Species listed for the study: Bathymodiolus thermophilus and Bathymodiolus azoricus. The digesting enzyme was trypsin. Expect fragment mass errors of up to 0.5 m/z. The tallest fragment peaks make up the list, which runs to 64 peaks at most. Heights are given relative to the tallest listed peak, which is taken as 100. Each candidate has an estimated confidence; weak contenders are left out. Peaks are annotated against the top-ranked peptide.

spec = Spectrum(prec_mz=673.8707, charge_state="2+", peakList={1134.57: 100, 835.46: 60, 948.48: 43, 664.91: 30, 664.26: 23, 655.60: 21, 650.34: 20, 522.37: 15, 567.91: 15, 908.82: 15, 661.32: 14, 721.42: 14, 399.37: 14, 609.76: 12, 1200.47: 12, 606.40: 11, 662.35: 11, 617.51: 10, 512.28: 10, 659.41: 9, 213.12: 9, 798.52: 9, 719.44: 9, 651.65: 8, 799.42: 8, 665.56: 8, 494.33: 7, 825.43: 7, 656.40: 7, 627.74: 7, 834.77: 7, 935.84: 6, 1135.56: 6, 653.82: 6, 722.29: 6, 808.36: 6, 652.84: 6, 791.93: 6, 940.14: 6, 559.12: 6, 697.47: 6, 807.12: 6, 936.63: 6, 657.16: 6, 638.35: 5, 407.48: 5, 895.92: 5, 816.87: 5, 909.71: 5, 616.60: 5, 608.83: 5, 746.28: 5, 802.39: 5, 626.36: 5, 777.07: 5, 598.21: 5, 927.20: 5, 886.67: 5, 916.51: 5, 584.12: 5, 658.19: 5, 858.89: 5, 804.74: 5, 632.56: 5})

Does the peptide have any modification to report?
The answer is no.

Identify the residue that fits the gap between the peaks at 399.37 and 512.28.
Gap of 112.91 observed, consistent with residue mass 113.08 for leucine or isoleucine (L/I).

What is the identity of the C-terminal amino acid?
It is lysine (K).

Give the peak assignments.
y4+ (522.37), y5+ (650.34), y6+ (721.42), y7+ (835.46), y8+ (948.48), y10+ (1134.57), y10++ (567.91), y11++ (617.51), b2+ (213.12), b4+ (399.37), b5+ (512.28), b6+ (626.36), b7+ (697.47), b8+ (825.43), b11+ (1200.47), b5-H2O+ (494.33), b8-NH3+ (808.36), precursor-H2O++ (664.91), y6+ isotope (722.29), y10+ isotope (1135.56)

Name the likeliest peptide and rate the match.
IVGEINAQDFLK (confident)